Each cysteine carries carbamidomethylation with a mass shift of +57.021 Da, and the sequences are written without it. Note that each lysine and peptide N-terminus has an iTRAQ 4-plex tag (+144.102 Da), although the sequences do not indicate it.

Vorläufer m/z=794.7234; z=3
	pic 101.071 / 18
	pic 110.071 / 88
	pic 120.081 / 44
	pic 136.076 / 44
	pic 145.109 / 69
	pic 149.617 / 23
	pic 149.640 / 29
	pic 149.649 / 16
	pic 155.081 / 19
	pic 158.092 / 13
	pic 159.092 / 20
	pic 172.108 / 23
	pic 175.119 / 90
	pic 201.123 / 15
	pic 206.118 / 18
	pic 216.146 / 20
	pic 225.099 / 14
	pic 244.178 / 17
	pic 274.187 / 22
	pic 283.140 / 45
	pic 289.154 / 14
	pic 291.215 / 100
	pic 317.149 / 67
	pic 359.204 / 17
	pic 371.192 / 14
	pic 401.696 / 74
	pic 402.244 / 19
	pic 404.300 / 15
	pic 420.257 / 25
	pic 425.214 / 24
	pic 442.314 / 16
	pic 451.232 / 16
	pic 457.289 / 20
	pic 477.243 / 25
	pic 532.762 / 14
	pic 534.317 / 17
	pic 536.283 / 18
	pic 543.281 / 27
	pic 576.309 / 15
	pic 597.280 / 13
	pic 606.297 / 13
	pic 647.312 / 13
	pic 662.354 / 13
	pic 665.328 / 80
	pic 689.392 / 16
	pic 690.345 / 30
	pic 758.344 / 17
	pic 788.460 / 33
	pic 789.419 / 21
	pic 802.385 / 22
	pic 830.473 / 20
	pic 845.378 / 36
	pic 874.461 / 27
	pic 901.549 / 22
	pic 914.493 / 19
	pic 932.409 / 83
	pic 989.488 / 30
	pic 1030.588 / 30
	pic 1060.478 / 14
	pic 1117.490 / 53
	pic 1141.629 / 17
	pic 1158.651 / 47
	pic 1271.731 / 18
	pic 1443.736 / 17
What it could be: {"EVYEHVYETVDISSSPEVR": "near certain, 99%"}
PTMs: only the fixed ones; Chemical formula: C102[13C]3H160N25[15N]O37; Precursor error: -1.0 ppm; Cleavages seen: 10 of 18; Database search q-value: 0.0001; Taxon: Mus musculus
Peak identities: 175.119 -> y1, 110.071 -> imm. H, 665.328 -> b4, 401.696 -> b5^2+, 145.109 -> cleaved tag, 136.076 -> imm. Y, 989.488 -> y9, 874.461 -> y8, 802.385 -> b5, 274.187 -> y2, 536.283 -> b3, 451.232 -> b6^2+, 532.762 -> b7^2+, 647.312 -> b4-H2O, 597.280 -> b8^2+, 158.092 -> y1-NH3

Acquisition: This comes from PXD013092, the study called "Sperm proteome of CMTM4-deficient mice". Organism(s): Mus musculus. Conditions of this sample: material: sperm; itraq mix: Cmtm4 knockout and wild type. Proteolysis was carried out with trypsin. Mass spectrometer: Q Exactive.